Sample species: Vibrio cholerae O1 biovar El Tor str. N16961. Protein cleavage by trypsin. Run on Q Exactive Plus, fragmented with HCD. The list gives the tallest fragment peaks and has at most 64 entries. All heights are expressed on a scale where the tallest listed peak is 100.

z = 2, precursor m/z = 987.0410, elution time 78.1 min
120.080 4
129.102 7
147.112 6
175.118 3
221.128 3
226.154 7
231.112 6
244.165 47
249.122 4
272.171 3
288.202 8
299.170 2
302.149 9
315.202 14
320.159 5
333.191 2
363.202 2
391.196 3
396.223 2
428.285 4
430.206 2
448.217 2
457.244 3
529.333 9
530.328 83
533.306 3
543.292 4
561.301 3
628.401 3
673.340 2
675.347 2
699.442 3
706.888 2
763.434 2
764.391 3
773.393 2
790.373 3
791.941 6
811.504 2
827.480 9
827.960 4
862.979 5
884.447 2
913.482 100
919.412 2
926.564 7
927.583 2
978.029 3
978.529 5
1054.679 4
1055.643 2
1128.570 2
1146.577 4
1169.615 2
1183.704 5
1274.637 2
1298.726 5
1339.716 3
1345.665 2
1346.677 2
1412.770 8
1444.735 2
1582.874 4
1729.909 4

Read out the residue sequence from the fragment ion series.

Precursor record: m/z 987.0410 | charge 2+ | neutral mass 1972.067 Da.

y fragments, read from the C-terminus, starting with one water and one proton (19.018):
y1 147.112: +128.094 = K
y2 244.165: +97.053 = P
y3 315.202: +71.037 = A
y4 428.285: +113.083 = L/I
y5 529.333: +101.048 = T
y6 628.401: +99.068 = V
y7 699.442: +71.041 = A
y9 926.564: +227.122 = a gap (could be A + R, or L/I + N, or Q + V, in either order)
y11 1183.704: +257.140 = a gap (could be E + K, or R + T, in either order)
y12 1298.726: +115.022 = D
y13 1412.770: +114.044 = N
y15 1582.874: +170.104 = a gap (could be A + V, or G + L/I, in either order)
What remains between the final y ion and the whole peptide (MH+)? 390.20 = a gap, not read here

b ions: N-terminus first, starting mass one proton (1.007):
b2 249.122: +248.115 = a gap (could be F + T, in either order)
b3 320.159: +71.037 = A
b4 391.196: +71.037 = A
b5 448.217: +57.021 = G
b6 561.301: +113.084 = L/I
b7 675.347: +114.046 = N
b8 790.373: +115.026 = D
b9 919.412: +129.039 = E
b11 1146.577: +227.165 = a gap (could be K + V, in either order)
b12 1274.637: +128.060 = Q
b13 1345.665: +71.028 = A
b14 1444.735: +99.070 = V
b? 1729.909: +285.174 = a gap, not read here
MH+ minus water minus the last b ion: 225.16 = a gap (could be K + P, in either order)

The complement of y 926.564 lies 128.11 from b 919.412: K
The complement of y 926.564 lies 99.06 from b 1146.577: V

These steps get as far as <gap 248.115>AAGLNDEKVQAVTLAPK, leaving the gaps open. L = Leu or Ile.

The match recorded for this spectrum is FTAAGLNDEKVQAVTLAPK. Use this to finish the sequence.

FT weighs 248.116, for the gap of 248.115.
Whole peptide: calculated 1972.063 Da, measured 1972.067.

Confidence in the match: secure, 99%
Labelled peaks: y1 = 147.11; y2 = 244.17; y3 = 315.20; y4 = 428.29; y5 = 529.33; y6 = 628.40; y7 = 699.44; y9 = 926.56; y11 = 1183.70; y12 = 1298.73; y13 = 1412.77; y13++ = 706.89; y14++ = 763.43; y15 = 1582.87; y15++ = 791.94; y17++ = 862.98; b2 = 249.12; b3 = 320.16; b4 = 391.20; b5 = 448.22; b6 = 561.30; b7 = 675.35; b8 = 790.37; b9 = 919.41; b11 = 1146.58; b12 = 1274.64; b13 = 1345.67; b13++ = 673.34; b14 = 1444.74; b15++ = 773.39; b17 = 1729.91; y1-H2O = 129.10; y2-H2O = 226.15; b2-H2O = 231.11; b3-H2O = 302.15; b5-H2O = 430.21; b6-H2O = 543.29; b11-H2O = 1128.57; b15-H2O++ = 764.39; a2 = 221.13; a4 = 363.20; a6 = 533.31; precursor-H2O++ = 978.03; precursor-NH3++ = 978.53; int(VQA) = 299.17; imm(F) = 120.08; b13 iso1 = 1346.68